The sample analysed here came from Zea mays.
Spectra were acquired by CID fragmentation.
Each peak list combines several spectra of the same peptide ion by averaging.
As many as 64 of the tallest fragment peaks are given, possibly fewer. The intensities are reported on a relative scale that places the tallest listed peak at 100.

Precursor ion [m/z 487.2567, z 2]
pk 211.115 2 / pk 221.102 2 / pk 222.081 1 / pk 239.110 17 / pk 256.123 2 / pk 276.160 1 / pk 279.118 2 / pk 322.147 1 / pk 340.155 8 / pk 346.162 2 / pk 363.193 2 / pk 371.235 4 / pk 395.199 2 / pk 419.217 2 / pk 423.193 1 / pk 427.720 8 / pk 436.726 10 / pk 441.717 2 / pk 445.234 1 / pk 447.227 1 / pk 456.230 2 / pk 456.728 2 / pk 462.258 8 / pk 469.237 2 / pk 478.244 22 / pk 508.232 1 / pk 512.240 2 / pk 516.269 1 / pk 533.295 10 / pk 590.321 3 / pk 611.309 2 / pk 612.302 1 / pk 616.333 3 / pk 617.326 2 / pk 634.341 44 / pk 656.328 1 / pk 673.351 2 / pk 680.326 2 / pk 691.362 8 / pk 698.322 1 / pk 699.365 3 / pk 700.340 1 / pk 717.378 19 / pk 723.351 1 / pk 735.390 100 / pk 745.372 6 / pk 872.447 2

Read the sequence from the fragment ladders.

In neutral form, the 2+ precursor at m/z 487.2567 has a mass of 972.499 Da.

We read the y series from the C-terminus, starting from water plus a proton (19.018):
y2 276.160: +257.142 = a gap (could be E + K, or R + T, in either order)
y3 363.193: +87.033 = S
y4 462.258: +99.065 = V
y5 533.295: +71.037 = A
y6 634.341: +101.046 = T
y7 735.390: +101.049 = T
y8 872.447: +137.057 = H
MH+ - last y ion: 101.06 = T

b-ion series, N-terminus onward, starting at 1.007 (a proton):
b2 239.110: +238.103 = a gap (could be H + T, in either order)
b3 340.155: +101.045 = T
b5 512.240: +172.085 = a gap (could be A + T, in either order)
b6 611.309: +99.069 = V
b7 698.322: +87.013 = S
Step from the last b ion to MH+ less water: 257.17 = an unassigned stretch

These singly charged ions give only part of the sequence: THTTAVS[257.142 Da].

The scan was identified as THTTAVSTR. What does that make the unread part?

257.142 = TR (calculated 257.149)
Peptide mass: 972.499 Da (calculated).

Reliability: 0.99
Fragment matches:
  211.115 a2
  221.102 b4++
  239.110 b2
  276.160 y2
  322.147 b3-H2O
  340.155 b3
  346.162 y3-NH3
  363.193 y3
  423.193 b4-H2O
  427.720 y8-H2O++
  436.726 y8++
  445.234 y4-NH3
  462.258 y4
  478.244 p-H2O++
  512.240 b5
  516.269 y5-NH3
  533.295 y5
  611.309 b6
  612.302 b6 13C
  616.333 y6-H2O
  617.326 y6-NH3
  634.341 y6
  680.326 b7-H2O
  698.322 b7
  717.378 y7-H2O
  735.390 y7
  872.447 y8